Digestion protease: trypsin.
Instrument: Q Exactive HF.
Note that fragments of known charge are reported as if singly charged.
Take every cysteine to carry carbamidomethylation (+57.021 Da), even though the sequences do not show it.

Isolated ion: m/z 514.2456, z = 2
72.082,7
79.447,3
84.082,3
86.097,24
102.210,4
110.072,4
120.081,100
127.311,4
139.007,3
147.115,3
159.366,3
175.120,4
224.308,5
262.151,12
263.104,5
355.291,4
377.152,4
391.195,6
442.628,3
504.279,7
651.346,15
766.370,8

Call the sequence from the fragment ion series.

The precursor appears at m/z 514.2456 with charge 2+; its neutral mass is 1026.477 Da.

Reading the y ions from the C-terminus, with water plus a proton (19.018) as the start:
y1 175.120: +156.102 = R
y2 262.151: +87.031 = S
y3 391.195: +129.044 = E
y4 504.279: +113.084 = L/I
y5 651.346: +147.067 = F
y6 766.370: +115.024 = D
How far from the last y ion to MH+? 261.11 = perhaps F + N (order unknown)

So far the sequence reads {261.11}DFLESR, with masses in place of the unread parts. L is written for L/I.

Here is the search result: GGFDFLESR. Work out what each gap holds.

- GGF: calculated 261.111, observed 261.11
Calculated mass 1026.477 Da; observed 1026.477 Da.

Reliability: 0.99
Matched peaks: 120.081: F immonium; 86.097: L/I immonium; 651.346: y(5); 262.151: y(2); 766.370: y(6); 504.279: y(4); 391.195: y(3); 263.104: internal FD; 377.152: b(4); 175.120: y(1)